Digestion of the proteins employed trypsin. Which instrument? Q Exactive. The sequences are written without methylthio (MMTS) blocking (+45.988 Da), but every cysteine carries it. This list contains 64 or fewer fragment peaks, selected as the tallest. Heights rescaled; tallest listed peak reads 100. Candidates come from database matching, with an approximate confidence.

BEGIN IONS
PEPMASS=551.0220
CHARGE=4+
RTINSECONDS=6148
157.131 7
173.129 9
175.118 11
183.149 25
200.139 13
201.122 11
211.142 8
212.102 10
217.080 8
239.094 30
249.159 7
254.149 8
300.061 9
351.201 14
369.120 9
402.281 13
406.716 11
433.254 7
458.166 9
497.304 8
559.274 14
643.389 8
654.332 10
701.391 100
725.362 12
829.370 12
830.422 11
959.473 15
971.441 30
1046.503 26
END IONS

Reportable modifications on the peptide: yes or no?
Negative.

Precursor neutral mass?
Take the m/z, subtract 1.00728, multiply what remains by 4, and you get 2200.059 Da.

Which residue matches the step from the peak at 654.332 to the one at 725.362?
The residue matching the gap of 71.030 is alanine (A), residue mass 71.037.

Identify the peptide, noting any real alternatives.
AALNHFAMDIASEEPSDKVR
ID confidence: high, 99%

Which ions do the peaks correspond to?
175.118,y1
217.080,int. SE
351.201,y6++
402.281,y3
406.716,y7-H2O++
559.274,y10++
654.332,b6
701.391,y6
725.362,b7
830.422,y7
959.473,y8
971.441,b9
1046.503,y9

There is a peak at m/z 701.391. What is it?
The ion y6 accounts for m/z 701.391: the last 6 residues (PSDKVR), charge 1+.

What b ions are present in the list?
b6, b7 and b9.